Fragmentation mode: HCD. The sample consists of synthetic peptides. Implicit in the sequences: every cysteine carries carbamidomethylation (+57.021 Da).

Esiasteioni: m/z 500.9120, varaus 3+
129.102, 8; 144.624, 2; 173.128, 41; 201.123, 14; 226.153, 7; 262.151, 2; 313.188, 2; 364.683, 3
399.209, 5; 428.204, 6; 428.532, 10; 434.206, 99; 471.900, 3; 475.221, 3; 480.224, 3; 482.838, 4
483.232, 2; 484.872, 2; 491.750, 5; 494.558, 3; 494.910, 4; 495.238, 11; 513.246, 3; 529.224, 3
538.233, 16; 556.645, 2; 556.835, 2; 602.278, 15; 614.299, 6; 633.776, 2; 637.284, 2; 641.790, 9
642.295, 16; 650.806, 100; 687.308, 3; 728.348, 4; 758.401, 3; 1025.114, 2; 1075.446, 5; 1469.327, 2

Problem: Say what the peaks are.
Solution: 262.151 [y2 +SR]; 399.209 [y3 +H]; 513.246 [y4 +N]; 614.299 [y5 +T]; 1075.446 [y9]; 538.233 [y9++]; 602.278 [y10++ +K]; 650.806 [y11++ +P]; 434.206 [y11+++]; 471.900 [y12+++ +L]; 201.123 [b2 +SL]; 529.224 [y9-H2O++]; 642.295 [y11-NH3++]; 173.128 [a2]; 494.910 [precursor-H2O+++]; 495.238 [precursor-NH3+++]; 226.153 [PK internal]; 313.188 [PKS internal]; 687.308 [PKSMNE internal]

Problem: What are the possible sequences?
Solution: {"SLPKSMNETNHSR": "very high, 99%"}